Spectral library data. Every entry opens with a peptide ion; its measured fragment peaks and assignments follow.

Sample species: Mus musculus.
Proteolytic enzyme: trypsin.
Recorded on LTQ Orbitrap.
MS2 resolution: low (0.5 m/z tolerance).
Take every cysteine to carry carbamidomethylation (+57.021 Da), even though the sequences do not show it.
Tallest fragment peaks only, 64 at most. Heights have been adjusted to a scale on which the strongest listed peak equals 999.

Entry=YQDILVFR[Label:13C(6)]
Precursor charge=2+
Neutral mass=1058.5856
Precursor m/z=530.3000
Peak m/z;rel. int.;annotation
181.2;61;y1+
229.1;14;
267.3;17;
274.6;15;
275.3;79;b2-NH3+
292.1;280;b2+
293.2;19;
315.4;23;
328.2;180;y2+
390.0;14;
407.2;101;b3+
413.6;14;
425.8;18;
427.4;164;y3+
432.7;17;
440.1;17;
441.3;15;
448.8;51;y7++
454.5;28;
458.1;63;
458.9;20;
486.3;36;
492.2;50;
503.3;15;
506.2;16;
507.5;18;
512.1;95;
513.2;138;
515.4;25;
517.5;22;
519.7;23;
520.3;158;b4+
521.2;229;parent-H2O++
521.8;260;
522.5;18;
524.0;19;
540.4;335;y4+
595.4;25;
603.3;21;
611.1;14;
633.4;48;b5+
653.4;135;y5+
654.5;32;y5+ isotope
660.2;16;
661.9;14;
663.3;28;
672.2;35;
673.3;24;
679.2;19;
681.2;163;
687.6;17;
689.6;21;
704.5;17;
732.4;58;b6+
766.5;56;
767.9;131;
768.6;999;y6+
769.6;65;y6+ isotope
831.5;15;
846.5;32;
874.8;16;
879.5;51;
887.7;16;
896.6;14;
Match probability: 99%